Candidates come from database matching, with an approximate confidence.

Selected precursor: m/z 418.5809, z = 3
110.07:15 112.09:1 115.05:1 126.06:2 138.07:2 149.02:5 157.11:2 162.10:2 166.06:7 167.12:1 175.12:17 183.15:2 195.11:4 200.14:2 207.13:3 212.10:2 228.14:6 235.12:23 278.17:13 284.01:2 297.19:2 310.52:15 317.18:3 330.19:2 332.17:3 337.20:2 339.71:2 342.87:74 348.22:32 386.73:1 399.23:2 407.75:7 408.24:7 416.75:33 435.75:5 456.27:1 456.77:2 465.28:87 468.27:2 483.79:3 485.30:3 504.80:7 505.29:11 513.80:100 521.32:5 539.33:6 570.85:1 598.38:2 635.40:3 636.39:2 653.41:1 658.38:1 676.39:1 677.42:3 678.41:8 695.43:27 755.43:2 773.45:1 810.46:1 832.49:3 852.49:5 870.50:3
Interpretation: GGLPPHPLGPRR
Posterior probability: 99%
Formula: C56H92N20O13
Calculated mass: 1252.7153 Da
Precursor error: +4.5 ppm
Cleavages seen: 8 of 11
Order not fixed by the main ion series: G9-R11
Explained peaks: 175.12 y1, 485.30 y4, 598.38 y5, 695.43 y6, 348.22 y6 2+, 832.49 y7, 416.75 y7 2+, 465.28 y8 2+, 513.80 y9 2+, 342.87 y9 3+, 115.05 b2, 228.14 b3, 157.11 y1-H2O, 468.27 y4-NH3, 678.41 y6-NH3, 339.71 y6-NH3 2+, 408.24 y7-NH3 2+, 456.77 y8-NH3 2+, 505.29 y9-NH3 2+, 200.14 a3, 167.12 internal-PP-CO, 195.11 internal-PP, 207.13 internal-PH-CO, 235.12 internal-PH, 332.17 internal-PPH, 521.32 internal-PLGPR, 110.07 imm(H), 112.09 imm(R-NH3)

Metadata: The biological material was derived from Homo sapiens. Proteolysis was carried out with trypsin. MS2 fragmentation method: HCD.